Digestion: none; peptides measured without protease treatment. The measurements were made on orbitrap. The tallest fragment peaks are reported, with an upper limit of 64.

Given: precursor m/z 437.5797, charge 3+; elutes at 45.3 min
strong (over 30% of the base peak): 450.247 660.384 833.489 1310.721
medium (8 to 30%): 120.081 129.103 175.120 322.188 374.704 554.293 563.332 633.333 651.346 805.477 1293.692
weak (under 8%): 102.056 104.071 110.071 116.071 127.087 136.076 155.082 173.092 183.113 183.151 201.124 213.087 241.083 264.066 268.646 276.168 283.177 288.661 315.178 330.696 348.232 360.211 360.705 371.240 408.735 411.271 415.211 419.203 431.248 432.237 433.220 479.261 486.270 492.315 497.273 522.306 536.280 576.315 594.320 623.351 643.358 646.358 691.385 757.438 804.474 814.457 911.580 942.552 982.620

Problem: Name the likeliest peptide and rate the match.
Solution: [Gln->pyro-Glu]-QEKKGPPIQFR (0.99)

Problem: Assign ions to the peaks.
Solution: y1 175.120 | y2 322.188 | y3 450.247 | y4 563.332 | y5 660.384 | y5++ 330.696 | y6 757.438 | y7 814.457 | y8 942.552 | b2 241.083 | b4 497.273 | b5 554.293 | b6 651.346 | b7++ 374.704 | b8++ 431.248 | y3-H2O 432.237 | y3-NH3 433.220 | y5-NH3 643.358 | b4-H2O 479.261 | b5-H2O 536.280 | b5-H2O++ 268.646 | b6-H2O 633.333 | b9-H2O++ 486.270 | a2 213.087 | a6 623.351 | precursor 1310.721 | internal-GP-CO 127.087 | internal-GP 155.082 | internal-KGP 283.177 | internal-KKGP 411.271 | immonium E 102.056 | immonium F 120.081

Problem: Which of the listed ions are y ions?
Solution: y1, y2, y3, y4, y5, y6, y7 and y8.